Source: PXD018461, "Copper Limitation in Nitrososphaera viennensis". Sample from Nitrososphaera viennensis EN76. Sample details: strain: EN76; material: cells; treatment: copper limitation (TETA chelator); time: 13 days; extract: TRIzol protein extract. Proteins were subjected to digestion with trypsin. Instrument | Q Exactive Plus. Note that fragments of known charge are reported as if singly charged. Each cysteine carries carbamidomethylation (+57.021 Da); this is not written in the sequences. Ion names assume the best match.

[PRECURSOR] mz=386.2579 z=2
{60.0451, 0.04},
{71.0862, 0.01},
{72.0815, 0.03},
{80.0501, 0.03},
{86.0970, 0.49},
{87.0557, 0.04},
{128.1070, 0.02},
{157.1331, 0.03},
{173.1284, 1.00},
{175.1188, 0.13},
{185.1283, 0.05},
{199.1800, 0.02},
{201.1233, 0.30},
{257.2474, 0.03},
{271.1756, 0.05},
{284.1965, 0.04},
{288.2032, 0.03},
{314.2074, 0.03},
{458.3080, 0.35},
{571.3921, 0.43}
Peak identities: y1 = 175.12 | y2 = 288.20 | y4 = 458.31 | y5 = 571.39 | b2 = 201.12 | b3 = 314.21 | y2-NH3 = 271.18 | a1 = 60.05 | a2 = 173.13 | internal LA-CO = 157.13 | internal LA = 185.13 | internal LAV = 284.20 | immonium V = 72.08 | immonium L/I = 86.10
Rank 1: SLLAVLR, probability 0.98
Formula: C35H66N10O9; Precursor error: -0.2 ppm; Explained intensity: 95%; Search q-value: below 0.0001; Protein: DUF541 domain-containing protein (NVIE_006880, A0A060HH59); Protein positions: 251-257; Protein's organism: Nitrososphaera viennensis; Neutral mass: 770.501 Da; Stretches of unproven order: S1-L2, A4-V5